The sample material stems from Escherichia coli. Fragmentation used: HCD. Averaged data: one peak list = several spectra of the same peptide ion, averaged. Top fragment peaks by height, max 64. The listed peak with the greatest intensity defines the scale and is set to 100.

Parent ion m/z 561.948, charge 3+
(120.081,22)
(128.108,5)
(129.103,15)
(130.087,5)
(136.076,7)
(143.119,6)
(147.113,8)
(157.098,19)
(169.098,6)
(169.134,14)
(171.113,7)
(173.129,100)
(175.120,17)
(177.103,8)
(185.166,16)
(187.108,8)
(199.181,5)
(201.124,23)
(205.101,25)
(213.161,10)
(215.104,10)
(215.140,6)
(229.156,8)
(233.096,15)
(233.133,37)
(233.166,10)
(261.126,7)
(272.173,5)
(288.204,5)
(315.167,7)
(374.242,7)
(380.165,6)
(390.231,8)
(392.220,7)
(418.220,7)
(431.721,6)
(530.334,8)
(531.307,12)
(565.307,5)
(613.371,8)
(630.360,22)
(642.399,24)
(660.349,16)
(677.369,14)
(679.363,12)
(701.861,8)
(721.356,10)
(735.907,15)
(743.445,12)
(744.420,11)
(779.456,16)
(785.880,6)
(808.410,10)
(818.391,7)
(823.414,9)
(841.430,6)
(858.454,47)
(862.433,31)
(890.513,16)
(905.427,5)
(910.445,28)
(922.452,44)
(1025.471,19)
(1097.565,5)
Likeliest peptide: LGC[+305.0682]INVHGSLLPR
How sure: fairly confident
PTMs: glutathionylation on C3; Theoretical neutral mass: 1682.8232 Da; Share of listed intensity explained: 10%; Protein match: Methionyl-tRNA formyltransferase (fmt, P23882); Protein's organism: Escherichia coli; Order not fixed by the main ion series: C3-V6, G8-L11
Explained peaks:
143.12  a2
171.11  b2
175.12  y1
272.17  y2
390.23  y7^2
642.40  y6
779.46  y7
785.88  y12^2